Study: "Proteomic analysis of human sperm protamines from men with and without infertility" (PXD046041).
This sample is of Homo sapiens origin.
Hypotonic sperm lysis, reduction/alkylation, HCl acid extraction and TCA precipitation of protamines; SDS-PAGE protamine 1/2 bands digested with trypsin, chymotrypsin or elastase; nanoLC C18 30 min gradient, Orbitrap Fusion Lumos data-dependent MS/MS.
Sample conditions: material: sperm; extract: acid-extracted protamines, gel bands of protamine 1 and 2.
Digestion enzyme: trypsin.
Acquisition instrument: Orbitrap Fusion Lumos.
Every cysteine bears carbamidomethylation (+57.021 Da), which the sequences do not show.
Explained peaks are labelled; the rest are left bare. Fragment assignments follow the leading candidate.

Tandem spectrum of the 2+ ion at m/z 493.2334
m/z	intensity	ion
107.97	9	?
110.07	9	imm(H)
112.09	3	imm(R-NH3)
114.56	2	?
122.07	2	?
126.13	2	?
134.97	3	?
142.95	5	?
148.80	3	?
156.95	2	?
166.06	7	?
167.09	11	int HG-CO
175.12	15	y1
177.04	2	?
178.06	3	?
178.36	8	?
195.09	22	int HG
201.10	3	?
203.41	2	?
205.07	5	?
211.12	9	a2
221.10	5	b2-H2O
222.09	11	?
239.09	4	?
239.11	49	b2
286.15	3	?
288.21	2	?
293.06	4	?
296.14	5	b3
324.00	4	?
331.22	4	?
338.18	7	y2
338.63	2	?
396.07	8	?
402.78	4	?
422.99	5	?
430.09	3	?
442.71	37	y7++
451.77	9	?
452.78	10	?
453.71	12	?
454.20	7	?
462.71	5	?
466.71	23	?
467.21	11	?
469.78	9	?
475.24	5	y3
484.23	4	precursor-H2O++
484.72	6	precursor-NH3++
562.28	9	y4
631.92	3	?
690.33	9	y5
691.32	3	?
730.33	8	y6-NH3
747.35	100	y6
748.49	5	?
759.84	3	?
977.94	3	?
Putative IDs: {"THGQSHYR": 0.99}
Theoretical neutral mass: 984.4526 Da | Precursor error: -0.3 ppm | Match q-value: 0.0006 | Source protein: Protamine-2 (PRM2, P04554) | Protein positions: 47-54 | Species: Homo sapiens | Precursor neutral mass: 984.452 Da | Order not fixed by the main ion series: none